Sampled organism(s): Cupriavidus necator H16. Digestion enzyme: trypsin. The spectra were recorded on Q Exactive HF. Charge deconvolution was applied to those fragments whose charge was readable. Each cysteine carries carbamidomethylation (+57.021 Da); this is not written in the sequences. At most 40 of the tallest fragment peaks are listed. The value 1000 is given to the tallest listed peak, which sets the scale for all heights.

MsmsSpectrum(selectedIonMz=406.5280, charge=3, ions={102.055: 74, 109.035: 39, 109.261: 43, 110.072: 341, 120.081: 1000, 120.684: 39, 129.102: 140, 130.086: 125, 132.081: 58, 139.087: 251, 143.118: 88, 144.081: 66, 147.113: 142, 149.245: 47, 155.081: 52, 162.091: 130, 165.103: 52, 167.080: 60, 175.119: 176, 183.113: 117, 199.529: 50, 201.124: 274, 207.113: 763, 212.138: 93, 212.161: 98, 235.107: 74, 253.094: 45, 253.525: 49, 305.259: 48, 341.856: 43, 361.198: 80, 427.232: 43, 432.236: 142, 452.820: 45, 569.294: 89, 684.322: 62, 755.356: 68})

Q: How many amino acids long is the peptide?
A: 10 residues long.

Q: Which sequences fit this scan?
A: SFEVADHAWR - 99%

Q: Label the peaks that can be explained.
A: F immonium (120.081) | a2 (207.113) | H immonium (110.072) | y1 (175.119) | y3 (432.236) | y4 (569.294) | y2 (361.198) | E immonium (102.055) | b2 (235.107) | y6 (755.356) | y5 (684.322) | int DH (253.094)

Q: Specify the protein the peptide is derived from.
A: Vitamin B12-dependent ribonucleotide reductase (E6A55_12260, A0AAE6DGN4), residues 496 to 505; number of other genes with the same peptide: 1.

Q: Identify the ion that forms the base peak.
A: m/z: 120.081 | Ion: F immonium | Description: the immonium ion of phenylalanine

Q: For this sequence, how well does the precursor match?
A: Calculated m/z: 406.5281; error: -0.3 ppm.

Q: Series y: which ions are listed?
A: y1, y2, y3, y4, y5 and y6.